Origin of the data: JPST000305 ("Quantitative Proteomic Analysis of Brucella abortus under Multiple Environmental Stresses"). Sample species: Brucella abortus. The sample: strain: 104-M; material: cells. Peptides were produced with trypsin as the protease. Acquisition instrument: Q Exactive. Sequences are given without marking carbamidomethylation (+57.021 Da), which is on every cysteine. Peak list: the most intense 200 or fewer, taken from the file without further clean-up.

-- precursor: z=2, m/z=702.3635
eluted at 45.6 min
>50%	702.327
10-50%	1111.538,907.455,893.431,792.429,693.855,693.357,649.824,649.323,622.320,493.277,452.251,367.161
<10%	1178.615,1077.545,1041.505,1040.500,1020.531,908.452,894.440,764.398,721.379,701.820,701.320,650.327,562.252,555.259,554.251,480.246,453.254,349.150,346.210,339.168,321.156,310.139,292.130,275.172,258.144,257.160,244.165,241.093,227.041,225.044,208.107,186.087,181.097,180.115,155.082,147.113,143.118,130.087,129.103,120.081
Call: QPTGIDAVEFAQK
ID confidence: almost certain
Molecular formula: C62H98N16O21
Explained intensity: 52%
Bond coverage: 9 of 12
Marked peaks:
Imm-F: 120.08
y_1-H2O: 129.10
y_1-NH3: 130.09
y_1: 147.11
b_2-H2O: 208.11
y_2-H2O: 257.16
y_2-NH3: 258.14
y_2: 275.17
b_3-NH3: 310.14
y_3: 346.21
b_4-NH3: 367.16
b_5-NH3: 480.25
y_4: 493.28
y_5: 622.32
precursor-H2O^2+: 693.36
precursor-H2O^2+ iso1: 693.86
b_8-H2O: 764.40
y_7: 792.43
b_9-H2O: 893.43
b_9-H2O iso1: 894.44
y_8: 907.46
y_8 iso1: 908.45
y_9: 1020.53
b_10-H2O: 1040.50
b_10-H2O iso1: 1041.51
b_11-H2O: 1111.54
y_11: 1178.62